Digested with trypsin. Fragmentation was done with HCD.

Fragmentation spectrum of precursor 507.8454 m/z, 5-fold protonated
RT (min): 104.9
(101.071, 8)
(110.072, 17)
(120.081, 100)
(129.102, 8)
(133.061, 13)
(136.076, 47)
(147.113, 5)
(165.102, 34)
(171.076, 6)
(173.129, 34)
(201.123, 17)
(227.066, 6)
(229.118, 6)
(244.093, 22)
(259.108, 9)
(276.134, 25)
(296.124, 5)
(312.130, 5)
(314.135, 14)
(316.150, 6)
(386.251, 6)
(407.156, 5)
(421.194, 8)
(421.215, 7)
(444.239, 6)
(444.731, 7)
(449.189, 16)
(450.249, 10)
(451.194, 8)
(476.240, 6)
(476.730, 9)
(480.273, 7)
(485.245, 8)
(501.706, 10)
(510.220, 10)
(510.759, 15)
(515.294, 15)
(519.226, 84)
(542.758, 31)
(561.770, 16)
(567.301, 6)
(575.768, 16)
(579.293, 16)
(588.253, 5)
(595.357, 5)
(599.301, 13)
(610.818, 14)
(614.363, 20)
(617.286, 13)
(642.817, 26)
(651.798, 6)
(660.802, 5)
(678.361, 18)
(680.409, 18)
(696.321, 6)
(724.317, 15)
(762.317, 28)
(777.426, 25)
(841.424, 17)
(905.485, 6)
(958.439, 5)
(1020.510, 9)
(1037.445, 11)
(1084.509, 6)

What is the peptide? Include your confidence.
FQSSHHPTDITSLDQYVERM(+15.99)K, 99%

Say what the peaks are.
[(101.071, "immonium Q"), (110.072, "immonium H"), (120.081, "immonium F"), (129.102, "y1-H2O"), (136.076, "immonium Y"), (147.113, "y1"), (173.129, "int(SL-CO)"), (201.123, "int(SL)"), (229.118, "int(DI)"), (244.093, "int(DQ)"), (259.108, "b2-NH3"), (276.134, "b2"), (296.124, "int(PTD-H2O)"), (312.130, "int(SSH)"), (314.135, "int(PTD)"), (316.150, "int(SLD)"), (386.251, "y3-CH4SO"), (407.156, "int(DQY)"), (421.215, "y6++"), (449.189, "int(SSHH)"), (450.249, "y3"), (451.194, "int(HPTD)"), (476.240, "y7-H2O++"), (476.730, "y7-NH3++"), (485.245, "y7++"), (510.220, "b9-H2O++"), (510.759, "y8-CH4SO++"), (515.294, "y4-CH4SO"), (519.226, "b9++"), (542.758, "y8++"), (567.301, "y9-CH4SO++"), (575.768, "b10++"), (579.293, "y4"), (599.301, "y9++"), (610.818, "y10-CH4SO++"), (614.363, "y5-CH4SO"), (617.286, "b11-H2O++"), (642.817, "y10++"), (660.802, "b12-H2O++"), (678.361, "y5"), (696.321, "a6"), (724.317, "b6"), (777.426, "y6-CH4SO"), (841.424, "y6"), (905.485, "y7-CH4SO"), (1020.510, "y8-CH4SO"), (1037.445, "b9"), (1084.509, "y8")]

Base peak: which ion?
Ion: immonium F. m/z: 120.081. Corresponds to the immonium ion of phenylalanine.

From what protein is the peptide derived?
Endoplasmin (HSP90B1, P14625), residues 512 to 532.

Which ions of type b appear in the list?
b2, b6, b9 and b10.

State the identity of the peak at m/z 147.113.
That's y1 at m/z 147.113, in other words the last residue (K), charge 1+.